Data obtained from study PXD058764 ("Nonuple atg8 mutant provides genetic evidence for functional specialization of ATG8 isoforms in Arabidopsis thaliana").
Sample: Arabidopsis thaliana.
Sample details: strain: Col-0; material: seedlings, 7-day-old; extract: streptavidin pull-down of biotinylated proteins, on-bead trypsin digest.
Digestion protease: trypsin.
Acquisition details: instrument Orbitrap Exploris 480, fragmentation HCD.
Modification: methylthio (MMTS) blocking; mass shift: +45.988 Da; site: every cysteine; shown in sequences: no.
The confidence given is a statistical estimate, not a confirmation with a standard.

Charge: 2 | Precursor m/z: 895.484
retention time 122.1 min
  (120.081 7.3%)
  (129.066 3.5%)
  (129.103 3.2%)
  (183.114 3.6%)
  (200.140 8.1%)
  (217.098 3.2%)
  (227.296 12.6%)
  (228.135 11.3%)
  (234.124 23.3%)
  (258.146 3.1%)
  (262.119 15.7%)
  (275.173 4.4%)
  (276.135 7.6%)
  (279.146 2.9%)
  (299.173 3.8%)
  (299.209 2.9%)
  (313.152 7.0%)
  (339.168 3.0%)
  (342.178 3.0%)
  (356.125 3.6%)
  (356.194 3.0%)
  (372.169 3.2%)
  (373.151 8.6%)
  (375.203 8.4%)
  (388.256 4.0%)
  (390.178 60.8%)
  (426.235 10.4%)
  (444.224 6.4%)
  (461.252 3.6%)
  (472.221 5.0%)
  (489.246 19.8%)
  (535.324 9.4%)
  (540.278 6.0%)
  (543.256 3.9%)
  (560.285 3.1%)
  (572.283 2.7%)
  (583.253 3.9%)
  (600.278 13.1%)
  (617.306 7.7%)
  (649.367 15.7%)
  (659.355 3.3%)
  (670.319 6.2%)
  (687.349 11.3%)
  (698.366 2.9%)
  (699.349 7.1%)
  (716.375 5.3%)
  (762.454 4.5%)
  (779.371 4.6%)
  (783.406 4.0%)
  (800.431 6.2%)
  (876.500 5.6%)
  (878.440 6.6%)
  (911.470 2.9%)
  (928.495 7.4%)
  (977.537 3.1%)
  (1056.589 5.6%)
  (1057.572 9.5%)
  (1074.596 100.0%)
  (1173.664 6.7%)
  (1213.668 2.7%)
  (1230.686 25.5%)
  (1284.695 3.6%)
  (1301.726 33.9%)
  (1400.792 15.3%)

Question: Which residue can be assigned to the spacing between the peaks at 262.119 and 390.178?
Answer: The gap is 128.059, which matches glutamine (Q), residue mass 128.059.

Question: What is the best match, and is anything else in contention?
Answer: NFQVAGVPTNINFLQK
Confidence: 99%
Competing matches: -

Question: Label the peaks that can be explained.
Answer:
* 120.081 = immonium F
* 129.066 = int. AG
* 129.103 = y(1)-H2O
* 200.140 = int. QV-CO
* 228.135 = int. QV
* 234.124 = a(2)
* 258.146 = y(2)-NH3
* 262.119 = b(2)
* 275.173 = y(2)
* 276.135 = int. FQ
* 299.173 = int. QVA
* 313.152 = int. PTN
* 342.178 = int. NIN
* 356.194 = int. QVAG
* 372.169 = b(3)-H2O
* 373.151 = b(3)-NH3
* 375.203 = int. FQV
* 388.256 = y(3)
* 390.178 = b(3)
* 426.235 = int. PTNI
* 461.252 = a(4)
* 472.221 = b(4)-NH3
* 489.246 = b(4)
* 535.324 = y(4)
* 540.278 = int. PTNIN
* 543.256 = b(5)-NH3
* 560.285 = b(5)
* 600.278 = b(6)-NH3
* 617.306 = b(6)
* 649.367 = y(5)
* 687.349 = int. PTNINF
* 698.366 = b(7)-H2O
* 699.349 = b(7)-NH3
* 716.375 = b(7)
* 762.454 = y(6)
* 876.500 = y(7)
* 977.537 = y(8)
* 1056.589 = y(9)-H2O
* 1057.572 = y(9)-NH3
* 1074.596 = y(9)
* 1173.664 = y(10)
* 1213.668 = y(11)-NH3
* 1230.686 = y(11)
* 1284.695 = y(12)-NH3
* 1301.726 = y(12)
* 1400.792 = y(13)

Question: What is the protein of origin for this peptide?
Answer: Methylcrotonoyl-CoA carboxylase subunit alpha, mitochondrial (MCCA, Q42523), residues 447 to 462 (other genes whose proteins hold it: 2).

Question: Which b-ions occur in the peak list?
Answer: b2, b3, b4, b5, b6 and b7.

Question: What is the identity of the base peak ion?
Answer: The ion y(9) accounts for m/z 1074.596: the last 9 residues (PTNINFLQK), charge 1+.